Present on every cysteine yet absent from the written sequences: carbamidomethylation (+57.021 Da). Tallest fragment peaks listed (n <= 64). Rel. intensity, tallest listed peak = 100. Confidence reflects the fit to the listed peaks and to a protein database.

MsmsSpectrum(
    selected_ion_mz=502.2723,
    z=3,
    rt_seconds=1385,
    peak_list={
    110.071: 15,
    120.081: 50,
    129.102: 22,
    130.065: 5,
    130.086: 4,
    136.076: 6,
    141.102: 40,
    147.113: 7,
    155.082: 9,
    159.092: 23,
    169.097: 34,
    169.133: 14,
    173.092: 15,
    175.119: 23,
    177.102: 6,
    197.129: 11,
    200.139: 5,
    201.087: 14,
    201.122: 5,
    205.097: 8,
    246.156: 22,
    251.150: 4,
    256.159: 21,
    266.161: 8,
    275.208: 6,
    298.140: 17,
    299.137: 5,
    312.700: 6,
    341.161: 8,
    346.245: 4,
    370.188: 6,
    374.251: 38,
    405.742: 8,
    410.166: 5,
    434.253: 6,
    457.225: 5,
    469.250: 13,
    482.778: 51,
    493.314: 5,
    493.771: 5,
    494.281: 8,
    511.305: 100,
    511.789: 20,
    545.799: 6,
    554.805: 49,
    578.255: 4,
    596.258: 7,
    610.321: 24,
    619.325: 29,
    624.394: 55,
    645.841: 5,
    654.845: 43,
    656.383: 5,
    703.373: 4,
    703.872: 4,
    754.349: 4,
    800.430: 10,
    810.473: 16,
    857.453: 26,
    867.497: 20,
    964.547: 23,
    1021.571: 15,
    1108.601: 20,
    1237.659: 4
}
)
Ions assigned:
- 175.119: y1
- 246.156: y2
- 374.251: y3
- 511.305: y4
- 256.159: y4²⁺
- 624.394: y5
- 312.700: y5²⁺
- 810.473: y6
- 405.742: y6²⁺
- 867.497: y7
- 434.253: y7²⁺
- 964.547: y8
- 482.778: y8²⁺
- 1021.571: y9
- 1108.601: y10
- 554.805: y10²⁺
- 619.325: y11²⁺
- 654.845: y12²⁺
- 703.373: y13²⁺
- 469.250: y13³⁺
- 197.129: b2
- 494.281: y4-NH3
- 545.799: y10-H2O²⁺
- 610.321: y11-H2O²⁺
- 645.841: y12-H2O²⁺
- 169.133: a2
- 141.102: int. PA-CO
- 155.082: int. GP
- 169.097: int. PA
- 173.092: int. AE-CO
- 200.139: int. KA
- 201.087: int. AE
- 251.150: int. LH
- 266.161: int. HK
- 298.140: int. PAE
- 299.137: int. SGPG
- 341.161: int. PGW
- 110.071: imm H
- 159.092: imm W
- 703.872: y13²⁺ iso1
ID: VPAESGPGWLHKAR (near certain, 99%)
Elemental formula: C68H105N21O18
Monoisotopic mass: 1503.7946 Da
Matched intensity: 78%
Cleavages seen: 13 of 13
Observed mass: 1503.795 Da

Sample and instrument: Ion dissociation was performed by HCD. Source: synthetic peptides.